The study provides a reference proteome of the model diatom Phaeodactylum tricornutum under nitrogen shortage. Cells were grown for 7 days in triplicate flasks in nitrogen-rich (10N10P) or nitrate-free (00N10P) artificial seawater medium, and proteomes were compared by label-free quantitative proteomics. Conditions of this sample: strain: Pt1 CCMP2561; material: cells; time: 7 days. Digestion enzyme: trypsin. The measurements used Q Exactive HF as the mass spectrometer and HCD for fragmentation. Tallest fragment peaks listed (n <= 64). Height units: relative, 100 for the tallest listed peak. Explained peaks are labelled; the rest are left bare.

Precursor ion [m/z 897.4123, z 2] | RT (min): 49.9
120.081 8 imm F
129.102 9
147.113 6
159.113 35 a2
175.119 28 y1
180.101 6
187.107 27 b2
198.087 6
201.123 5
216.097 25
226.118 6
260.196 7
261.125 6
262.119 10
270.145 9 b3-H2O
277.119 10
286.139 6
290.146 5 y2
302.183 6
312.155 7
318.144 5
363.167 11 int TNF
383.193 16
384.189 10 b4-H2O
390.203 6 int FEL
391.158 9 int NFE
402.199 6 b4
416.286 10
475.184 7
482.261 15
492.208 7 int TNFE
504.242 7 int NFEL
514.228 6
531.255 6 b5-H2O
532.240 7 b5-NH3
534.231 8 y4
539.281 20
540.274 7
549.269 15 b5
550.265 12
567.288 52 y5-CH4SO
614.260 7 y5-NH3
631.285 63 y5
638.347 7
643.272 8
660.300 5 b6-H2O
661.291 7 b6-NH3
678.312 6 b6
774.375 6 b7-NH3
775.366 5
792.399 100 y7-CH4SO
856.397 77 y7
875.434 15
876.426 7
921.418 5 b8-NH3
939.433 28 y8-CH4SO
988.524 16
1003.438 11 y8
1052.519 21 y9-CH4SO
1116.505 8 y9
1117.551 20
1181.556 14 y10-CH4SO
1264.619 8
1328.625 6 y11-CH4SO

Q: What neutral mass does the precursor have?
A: 1792.810 Da [(m/z − 1.00728) × 2].

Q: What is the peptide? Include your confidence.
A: SVTNFELM[Oxidation]PQPPM[Oxidation]DR
Probability: 99%

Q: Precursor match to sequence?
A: Error in ppm: -1.3 (calculated m/z 897.4135).

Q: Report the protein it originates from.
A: FAD/NAD(P)-binding domain-containing protein (PTTT1_LOCUS10684, A0A8J9TGN5), residues 58 to 72.

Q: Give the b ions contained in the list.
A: b2, b4, b5 and b6.